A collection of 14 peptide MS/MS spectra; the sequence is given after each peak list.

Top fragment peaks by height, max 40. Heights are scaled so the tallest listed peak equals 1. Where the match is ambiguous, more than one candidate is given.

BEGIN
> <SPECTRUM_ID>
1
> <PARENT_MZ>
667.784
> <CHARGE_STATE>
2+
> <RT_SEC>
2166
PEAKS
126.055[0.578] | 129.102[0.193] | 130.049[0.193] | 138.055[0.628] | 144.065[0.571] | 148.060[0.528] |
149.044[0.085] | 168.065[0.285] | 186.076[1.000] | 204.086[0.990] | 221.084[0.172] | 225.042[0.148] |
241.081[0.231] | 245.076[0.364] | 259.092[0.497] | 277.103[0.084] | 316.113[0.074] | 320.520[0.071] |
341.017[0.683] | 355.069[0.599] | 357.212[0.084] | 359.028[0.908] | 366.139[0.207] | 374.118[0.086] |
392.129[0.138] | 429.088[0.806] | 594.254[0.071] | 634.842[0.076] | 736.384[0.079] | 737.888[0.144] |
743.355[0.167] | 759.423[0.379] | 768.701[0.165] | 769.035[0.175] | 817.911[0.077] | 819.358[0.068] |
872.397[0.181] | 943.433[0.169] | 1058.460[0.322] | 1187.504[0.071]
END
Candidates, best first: {"KVEEEQEADEE": "confident, 99%"}
PTMs: none
From protein: Thioredoxin-related transmembrane protein 1 (TMX1, Q9H3N1)
Fragment annotation: 130.049 is y1-H2O+ | 148.060 is y1+ | 259.092 is y2-H2O+ | 277.103 is y2+ | 316.113 is int(EAD) | 357.212 is b3+ | 374.118 is y3-H2O+ | 392.129 is y3+ | 594.254 is b10++ | 743.355 is b6+ | 872.397 is b7+ | 943.433 is b8+ | 1058.460 is b9+ | 1187.504 is b10+

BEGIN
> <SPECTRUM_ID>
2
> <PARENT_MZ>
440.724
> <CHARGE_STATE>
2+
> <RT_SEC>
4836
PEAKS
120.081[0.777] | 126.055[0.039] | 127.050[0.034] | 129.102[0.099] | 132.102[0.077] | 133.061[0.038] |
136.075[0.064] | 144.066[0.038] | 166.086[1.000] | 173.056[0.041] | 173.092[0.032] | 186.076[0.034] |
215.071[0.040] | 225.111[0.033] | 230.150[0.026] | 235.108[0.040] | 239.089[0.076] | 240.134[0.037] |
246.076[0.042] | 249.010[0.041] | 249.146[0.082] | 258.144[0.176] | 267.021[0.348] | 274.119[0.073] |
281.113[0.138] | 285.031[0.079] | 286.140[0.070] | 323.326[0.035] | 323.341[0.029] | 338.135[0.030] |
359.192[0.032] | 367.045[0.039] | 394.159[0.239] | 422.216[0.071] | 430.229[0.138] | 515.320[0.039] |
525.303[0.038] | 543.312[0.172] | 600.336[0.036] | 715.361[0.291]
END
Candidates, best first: {"AEKTLGDF": "fairly confident, 95%"}
PTMs: none
From protein: Poly [ADP-ribose] polymerase 1 (PARP1, P09874)
Fragment annotation: 120.081 is immonium F | 166.086 is y1+ | 173.056 is int(GD) | 173.092 is a2+ | 230.150 is int(KT) | 240.134 is int(EK-H2O) | 258.144 is int(EK) | 281.113 is y2+ | 286.140 is int(LGD) | 338.135 is y3+ | 359.192 is int(EKT) | 430.229 is b4+ | 515.320 is a5+ | 525.303 is b5-H2O+ | 543.312 is b5+ | 600.336 is b6+ | 715.361 is b7+

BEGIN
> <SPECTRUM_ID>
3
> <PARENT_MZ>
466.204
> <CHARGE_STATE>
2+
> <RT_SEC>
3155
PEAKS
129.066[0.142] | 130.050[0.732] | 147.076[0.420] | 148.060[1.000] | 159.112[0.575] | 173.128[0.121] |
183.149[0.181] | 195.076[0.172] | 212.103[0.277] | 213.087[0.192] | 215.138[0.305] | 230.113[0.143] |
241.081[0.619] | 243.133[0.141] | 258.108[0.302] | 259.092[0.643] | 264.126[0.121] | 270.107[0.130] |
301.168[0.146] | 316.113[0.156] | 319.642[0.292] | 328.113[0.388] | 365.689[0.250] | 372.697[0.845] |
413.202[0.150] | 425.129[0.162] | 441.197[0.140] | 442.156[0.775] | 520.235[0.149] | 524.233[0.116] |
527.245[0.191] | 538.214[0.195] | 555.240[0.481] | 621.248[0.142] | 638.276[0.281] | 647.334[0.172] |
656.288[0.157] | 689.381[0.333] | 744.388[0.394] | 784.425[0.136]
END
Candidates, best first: {"NPDDITQE": "confident, 99%"}
PTMs: none
Fragment annotation: 130.050 is y1-H2O+ | 148.060 is y1+ | 195.076 is b2-NH3+ | 212.103 is b2+ | 213.087 is int(PD) | 215.138 is int(IT) | 230.113 is int(TQ) | 258.108 is y2-H2O+ | 259.092 is y2-NH3+ | 328.113 is int(PDD) | 425.129 is b4-NH3+ | 441.197 is int(PDDI) | 442.156 is b4+ | 527.245 is a5+ | 538.214 is b5-NH3+ | 555.240 is b5+ | 638.276 is b6-H2O+ | 656.288 is b6+

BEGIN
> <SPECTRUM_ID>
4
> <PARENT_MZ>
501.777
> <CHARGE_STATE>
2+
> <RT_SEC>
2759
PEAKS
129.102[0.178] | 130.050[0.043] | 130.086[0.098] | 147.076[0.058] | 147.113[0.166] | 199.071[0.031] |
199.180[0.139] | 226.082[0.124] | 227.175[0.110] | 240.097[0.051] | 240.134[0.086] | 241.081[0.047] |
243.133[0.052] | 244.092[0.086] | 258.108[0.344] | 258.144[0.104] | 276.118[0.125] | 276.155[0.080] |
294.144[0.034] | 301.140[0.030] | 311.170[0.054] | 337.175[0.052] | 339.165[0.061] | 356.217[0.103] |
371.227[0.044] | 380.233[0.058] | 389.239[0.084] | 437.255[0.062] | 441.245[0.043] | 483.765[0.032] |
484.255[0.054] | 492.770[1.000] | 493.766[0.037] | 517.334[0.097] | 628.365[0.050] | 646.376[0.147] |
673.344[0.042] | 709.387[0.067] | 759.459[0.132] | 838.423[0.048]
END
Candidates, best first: {"ENLEKIEK": "confident, 99%"}
PTMs: none
Fragment annotation: 129.102 is y1-H2O+ | 130.086 is y1-NH3+ | 147.113 is y1+ | 226.082 is b2-H2O+ | 243.133 is int(LE) | 244.092 is b2+ | 258.144 is y2-H2O+ | 276.155 is y2+ | 339.165 is b3-H2O+ | 371.227 is y3-H2O+ | 380.233 is y6++ | 389.239 is y3+ | 437.255 is y7++ | 492.770 is precursor-H2O++ | 517.334 is y4+ | 628.365 is y5-H2O+ | 646.376 is y5+ | 709.387 is b6-H2O+ | 759.459 is y6+ | 838.423 is b7-H2O+

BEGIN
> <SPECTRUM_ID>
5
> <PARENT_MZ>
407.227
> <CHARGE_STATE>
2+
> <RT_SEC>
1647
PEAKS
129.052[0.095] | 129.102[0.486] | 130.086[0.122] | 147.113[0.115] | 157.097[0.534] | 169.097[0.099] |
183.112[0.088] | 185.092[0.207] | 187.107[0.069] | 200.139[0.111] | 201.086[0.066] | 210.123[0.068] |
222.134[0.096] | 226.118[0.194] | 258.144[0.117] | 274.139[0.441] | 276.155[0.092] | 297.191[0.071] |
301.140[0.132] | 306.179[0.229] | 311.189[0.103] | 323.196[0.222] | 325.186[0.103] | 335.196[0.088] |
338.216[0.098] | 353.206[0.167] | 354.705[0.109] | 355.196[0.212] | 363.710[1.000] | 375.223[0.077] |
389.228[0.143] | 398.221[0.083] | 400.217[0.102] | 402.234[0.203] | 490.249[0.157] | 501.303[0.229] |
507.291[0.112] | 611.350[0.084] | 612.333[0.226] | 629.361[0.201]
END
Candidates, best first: {"SPQVKPAS": "confident, 99%"}
PTMs: none
From protein: Treacle protein (TCOF1, Q13428)
Fragment annotation: 157.097 is a2+ | 169.097 is int(PA) | 185.092 is b2+ | 226.118 is int(PQ) | 274.139 is y3+ | 297.191 is int(KPA) | 306.179 is y6-H2O++ | 325.186 is int(PQV) | 354.705 is b7++ | 355.196 is y7-NH3++ | 363.710 is y7++ | 398.221 is precursor-H2O++ | 402.234 is y4+ | 501.303 is y5+ | 611.350 is y6-H2O+ | 612.333 is y6-NH3+ | 629.361 is y6+

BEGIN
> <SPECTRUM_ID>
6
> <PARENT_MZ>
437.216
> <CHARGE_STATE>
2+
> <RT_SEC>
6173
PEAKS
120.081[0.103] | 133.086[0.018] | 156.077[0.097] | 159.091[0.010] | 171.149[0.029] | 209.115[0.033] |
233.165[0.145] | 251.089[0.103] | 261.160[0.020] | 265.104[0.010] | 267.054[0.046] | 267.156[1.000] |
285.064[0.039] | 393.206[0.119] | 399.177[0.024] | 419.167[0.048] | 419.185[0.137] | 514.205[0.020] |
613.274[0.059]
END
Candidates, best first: {"FIVDGWH": "fairly confident, 85%", "something else": "doubtful, 15%"}
PTMs: none
From protein: Hydroxyacyl-coenzyme A dehydrogenase, mitochondrial (HADH, Q16836)
Fragment annotation: 120.081 is immonium F | 156.077 is y1+ | 159.091 is immonium W | 233.165 is a2+ | 261.160 is b2+ | 399.177 is y3+ | 514.205 is y4+ | 613.274 is y5+

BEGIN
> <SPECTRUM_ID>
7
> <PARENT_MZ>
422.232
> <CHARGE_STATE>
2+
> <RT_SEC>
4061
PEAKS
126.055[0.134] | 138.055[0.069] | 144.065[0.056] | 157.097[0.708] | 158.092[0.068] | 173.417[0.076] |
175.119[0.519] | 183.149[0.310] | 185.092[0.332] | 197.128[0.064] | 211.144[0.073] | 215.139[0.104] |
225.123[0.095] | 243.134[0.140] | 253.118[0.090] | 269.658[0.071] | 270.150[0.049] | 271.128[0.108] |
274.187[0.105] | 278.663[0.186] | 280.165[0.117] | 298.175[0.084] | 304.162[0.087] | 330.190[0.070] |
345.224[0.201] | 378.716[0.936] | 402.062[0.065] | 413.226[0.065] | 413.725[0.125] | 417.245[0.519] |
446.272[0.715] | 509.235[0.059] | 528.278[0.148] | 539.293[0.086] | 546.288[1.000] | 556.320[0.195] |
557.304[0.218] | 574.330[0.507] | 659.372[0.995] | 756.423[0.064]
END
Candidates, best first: {"SPLELER": "confident, 99%"}
PTMs: none
From protein: Amino acid transporter heavy chain SLC3A2 (SLC3A2, P08195)
Fragment annotation: 157.097 is a2+ | 158.092 is y1-NH3+ | 175.119 is y1+ | 183.149 is int(PL-CO) | 185.092 is b2+ | 211.144 is int(PL) | 215.139 is int(LE-CO) | 225.123 is int(LE-H2O) | 243.134 is int(LE) | 280.165 is b3-H2O+ | 298.175 is b3+ | 304.162 is y2+ | 330.190 is y5++ | 378.716 is y6++ | 413.226 is precursor-H2O++ | 417.245 is y3+ | 528.278 is y4-H2O+ | 546.288 is y4+ | 659.372 is y5+ | 756.423 is y6+

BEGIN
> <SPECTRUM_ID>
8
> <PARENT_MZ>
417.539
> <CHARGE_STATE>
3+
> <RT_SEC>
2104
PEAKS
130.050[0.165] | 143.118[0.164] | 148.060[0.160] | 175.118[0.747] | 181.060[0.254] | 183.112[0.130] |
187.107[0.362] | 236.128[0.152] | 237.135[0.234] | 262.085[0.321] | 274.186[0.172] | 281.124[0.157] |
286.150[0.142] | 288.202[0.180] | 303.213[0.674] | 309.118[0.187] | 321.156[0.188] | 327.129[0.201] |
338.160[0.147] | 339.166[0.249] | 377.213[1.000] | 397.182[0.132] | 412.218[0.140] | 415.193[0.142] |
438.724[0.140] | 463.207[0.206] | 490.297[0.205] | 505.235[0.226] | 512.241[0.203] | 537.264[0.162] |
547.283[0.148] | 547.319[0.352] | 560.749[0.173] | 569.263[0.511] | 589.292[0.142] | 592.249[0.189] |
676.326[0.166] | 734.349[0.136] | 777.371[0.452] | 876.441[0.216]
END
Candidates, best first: {"INM[+15.9949]VTEEDKR": "confident, 99%"}
PTMs: oxidation on M3
From protein: Eukaryotic initiation factor 4A-I (EIF4A1, P60842)
Fragment annotation: 175.118 is y1+ | 303.213 is y2+ | 438.724 is y7++ | 512.241 is y8++ | 537.264 is y9-CH4SO++ | 547.283 is y4+ | 560.749 is y9-NH3++ | 569.263 is y9++ | 676.326 is y5+ | 777.371 is y6+ | 876.441 is y7+

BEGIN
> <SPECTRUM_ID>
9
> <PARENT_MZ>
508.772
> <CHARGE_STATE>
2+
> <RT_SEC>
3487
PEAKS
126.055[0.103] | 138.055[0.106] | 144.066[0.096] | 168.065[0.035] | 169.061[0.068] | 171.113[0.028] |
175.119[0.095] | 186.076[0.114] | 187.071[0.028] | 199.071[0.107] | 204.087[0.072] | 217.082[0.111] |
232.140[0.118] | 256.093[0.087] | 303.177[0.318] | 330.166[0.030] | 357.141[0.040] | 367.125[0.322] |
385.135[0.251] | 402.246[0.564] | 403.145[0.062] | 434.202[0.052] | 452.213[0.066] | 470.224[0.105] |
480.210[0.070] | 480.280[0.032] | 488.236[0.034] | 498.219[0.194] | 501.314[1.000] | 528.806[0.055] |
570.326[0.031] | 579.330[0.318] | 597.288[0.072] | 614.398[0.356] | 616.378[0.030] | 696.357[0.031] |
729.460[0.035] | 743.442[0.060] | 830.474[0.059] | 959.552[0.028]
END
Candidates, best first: {"EGSEIVVAGR": "confident, 99%"}
PTMs: none
From protein: Inter-alpha-trypsin inhibitor heavy chain H1 (ITIH1, P19827)
Fragment annotation: 169.061 is b2-H2O+ | 171.113 is int(VA) | 175.119 is y1+ | 187.071 is b2+ | 199.071 is int(SE-H2O) | 217.082 is int(SE) | 232.140 is y2+ | 256.093 is b3-H2O+ | 303.177 is y3+ | 330.166 is int(SEI) | 385.135 is b4-H2O+ | 402.246 is y4+ | 403.145 is b4+ | 498.219 is b5-H2O+ | 501.314 is y5+ | 597.288 is b6-H2O+ | 614.398 is y6+ | 696.357 is b7-H2O+ | 743.442 is y7+ | 830.474 is y8+

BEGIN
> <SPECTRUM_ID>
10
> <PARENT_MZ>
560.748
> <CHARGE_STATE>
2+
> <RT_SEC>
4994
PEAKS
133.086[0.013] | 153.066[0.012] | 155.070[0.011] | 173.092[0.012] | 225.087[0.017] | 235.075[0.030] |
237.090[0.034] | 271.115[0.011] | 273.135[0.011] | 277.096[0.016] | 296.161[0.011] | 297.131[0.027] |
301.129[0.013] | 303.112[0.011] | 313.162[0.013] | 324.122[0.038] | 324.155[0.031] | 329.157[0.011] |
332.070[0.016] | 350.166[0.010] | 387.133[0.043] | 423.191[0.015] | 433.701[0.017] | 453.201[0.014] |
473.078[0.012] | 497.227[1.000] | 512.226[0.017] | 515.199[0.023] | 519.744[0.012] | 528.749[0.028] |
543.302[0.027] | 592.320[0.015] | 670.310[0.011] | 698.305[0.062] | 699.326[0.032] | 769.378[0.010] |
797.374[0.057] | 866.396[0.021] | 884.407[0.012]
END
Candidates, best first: {"HYGPGWVSM[+15.9949]A": "confident, 99%"}
PTMs: oxidation on M9
From protein: Peptidyl-prolyl cis-trans isomerase B (PPIB, P23284)
Fragment annotation: 173.092 is y2-CH4SO+ | 237.090 is y2+ | 273.135 is a2+ | 301.129 is b2+ | 324.122 is y3+ | 423.191 is y4+ | 433.701 is b8-H2O++ | 512.226 is b5+ | 528.749 is precursor-CH4SO++ | 670.310 is a6+ | 698.305 is b6+ | 769.378 is a7+ | 797.374 is b7+ | 866.396 is b8-H2O+ | 884.407 is b8+

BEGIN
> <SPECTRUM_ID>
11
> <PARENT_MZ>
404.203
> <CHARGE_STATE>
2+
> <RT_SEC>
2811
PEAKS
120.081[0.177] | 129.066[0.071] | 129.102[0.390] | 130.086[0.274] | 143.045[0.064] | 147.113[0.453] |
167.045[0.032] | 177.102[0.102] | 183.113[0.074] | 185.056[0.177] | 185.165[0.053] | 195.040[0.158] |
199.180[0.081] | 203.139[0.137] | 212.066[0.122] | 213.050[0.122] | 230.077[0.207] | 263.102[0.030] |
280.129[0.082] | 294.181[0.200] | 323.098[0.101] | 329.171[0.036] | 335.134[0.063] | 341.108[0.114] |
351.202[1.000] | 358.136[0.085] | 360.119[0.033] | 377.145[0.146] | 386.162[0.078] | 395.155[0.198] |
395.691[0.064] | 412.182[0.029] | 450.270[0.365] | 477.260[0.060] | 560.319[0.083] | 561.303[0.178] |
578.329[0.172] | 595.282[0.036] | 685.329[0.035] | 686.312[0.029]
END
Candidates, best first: {"DNQVGFK": "confident, 99%"}
PTMs: none
From protein: Proteasome subunit beta type-1 (PSMB1, P20618)
Fragment annotation: 120.081 is immonium F | 129.102 is y1-H2O+ | 130.086 is y1-NH3+ | 147.113 is y1+ | 212.066 is b2-H2O+ | 213.050 is b2-NH3+ | 230.077 is b2+ | 294.181 is y2+ | 341.108 is b3-NH3+ | 351.202 is y3+ | 358.136 is b3+ | 395.691 is precursor-NH3++ | 450.270 is y4+ | 561.303 is y5-NH3+ | 578.329 is y5+

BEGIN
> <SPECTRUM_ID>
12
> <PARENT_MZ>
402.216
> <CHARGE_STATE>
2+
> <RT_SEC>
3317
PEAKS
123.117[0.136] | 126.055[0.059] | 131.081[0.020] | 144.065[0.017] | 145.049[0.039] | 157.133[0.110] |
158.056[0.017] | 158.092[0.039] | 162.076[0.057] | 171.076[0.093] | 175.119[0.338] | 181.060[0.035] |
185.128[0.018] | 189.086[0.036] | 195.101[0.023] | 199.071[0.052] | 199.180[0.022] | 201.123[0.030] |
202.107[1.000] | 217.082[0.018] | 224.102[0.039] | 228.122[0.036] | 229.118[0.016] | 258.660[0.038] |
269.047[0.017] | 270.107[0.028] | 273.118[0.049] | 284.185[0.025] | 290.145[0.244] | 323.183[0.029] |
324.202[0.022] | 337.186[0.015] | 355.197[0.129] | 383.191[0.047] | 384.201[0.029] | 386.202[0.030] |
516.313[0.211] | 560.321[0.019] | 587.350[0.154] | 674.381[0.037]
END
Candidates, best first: {"ESAILDR": "confident, 99%"}
PTMs: none
From protein: Poly [ADP-ribose] polymerase 1 (PARP1, P09874)
Fragment annotation: 158.092 is y1-NH3+ | 175.119 is y1+ | 189.086 is a2+ | 199.071 is b2-H2O+ | 217.082 is b2+ | 258.660 is y4++ | 270.107 is b3-H2O+ | 273.118 is y2-NH3+ | 290.145 is y2+ | 383.191 is b4-H2O+ | 386.202 is y3-NH3+ | 516.313 is y4+ | 587.350 is y5+ | 674.381 is y6+

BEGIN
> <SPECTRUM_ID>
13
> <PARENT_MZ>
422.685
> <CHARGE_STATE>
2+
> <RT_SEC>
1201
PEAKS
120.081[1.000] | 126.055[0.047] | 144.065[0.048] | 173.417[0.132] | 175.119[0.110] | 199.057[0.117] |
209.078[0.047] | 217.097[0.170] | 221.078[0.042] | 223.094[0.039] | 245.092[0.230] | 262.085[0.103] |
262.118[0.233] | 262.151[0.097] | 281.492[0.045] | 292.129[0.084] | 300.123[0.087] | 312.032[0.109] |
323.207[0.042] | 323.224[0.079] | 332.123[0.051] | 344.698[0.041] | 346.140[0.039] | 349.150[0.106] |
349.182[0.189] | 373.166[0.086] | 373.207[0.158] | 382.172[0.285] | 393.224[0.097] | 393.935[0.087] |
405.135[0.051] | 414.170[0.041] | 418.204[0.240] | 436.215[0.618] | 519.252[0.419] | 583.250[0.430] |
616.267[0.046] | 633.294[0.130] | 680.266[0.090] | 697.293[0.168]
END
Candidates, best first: {"FNM[+15.9949]SSSR": "confident, 99%"}
PTMs: oxidation on M3
Fragment annotation: 120.081 is immonium F | 175.119 is y1+ | 245.092 is b2-NH3+ | 262.085 is int(NM[+15.9949]) | 262.118 is b2+ | 262.151 is y2+ | 292.129 is y5++ | 349.150 is y6++ | 349.182 is y3+ | 414.170 is precursor-NH3++ | 418.204 is y4-H2O+ | 436.215 is y4+ | 519.252 is y5-CH4SO+ | 583.250 is y5+ | 633.294 is y6-CH4SO+ | 680.266 is y6-NH3+ | 697.293 is y6+

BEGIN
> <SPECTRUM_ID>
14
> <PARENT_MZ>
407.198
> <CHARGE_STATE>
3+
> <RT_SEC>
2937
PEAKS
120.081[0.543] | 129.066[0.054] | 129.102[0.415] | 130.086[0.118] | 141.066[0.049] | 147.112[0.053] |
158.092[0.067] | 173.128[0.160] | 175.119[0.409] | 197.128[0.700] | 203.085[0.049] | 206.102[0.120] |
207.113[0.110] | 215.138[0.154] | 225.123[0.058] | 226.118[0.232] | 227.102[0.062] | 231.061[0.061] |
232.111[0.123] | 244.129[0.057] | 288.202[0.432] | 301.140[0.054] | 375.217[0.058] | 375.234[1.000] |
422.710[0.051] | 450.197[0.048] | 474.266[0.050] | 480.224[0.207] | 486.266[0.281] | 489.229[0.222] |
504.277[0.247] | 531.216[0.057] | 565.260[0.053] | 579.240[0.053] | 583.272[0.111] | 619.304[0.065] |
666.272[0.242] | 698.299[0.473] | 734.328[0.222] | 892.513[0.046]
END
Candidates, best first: {"ELDKDDESLR": "confident, 99%"}
PTMs: none
From protein: Rho GDP-dissociation inhibitor 1 (ARHGDIA, P52565)
Fragment annotation: 158.092 is y1-NH3+ | 175.119 is y1+ | 215.138 is a2+ | 225.123 is b2-H2O+ | 231.061 is int(DD) | 244.129 is y4-NH3++ | 288.202 is y2+ | 375.234 is y3+ | 422.710 is y7-H2O++ | 480.224 is y8-H2O++ | 486.266 is y4-H2O+ | 489.229 is y8++ | 504.277 is y4+ | 583.272 is b5-H2O+ | 619.304 is y5+ | 698.299 is b6-H2O+ | 734.328 is y6+

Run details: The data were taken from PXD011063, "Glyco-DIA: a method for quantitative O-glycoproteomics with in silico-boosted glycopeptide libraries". Sample origin: Homo sapiens. Method development for quantitative O-glycoproteomics using data-independent acquisition with a spectral library of core1 O-glycopeptides built from cell lines and human serum. Sample conditions: material: serum; depletion: top 12 abundant proteins depleted; extract: Jacalin lectin enrichment (T/Tn glycopeptides), high-pH fractionated. The protease here was trypsin. Acquisition: HCD on Orbitrap Fusion.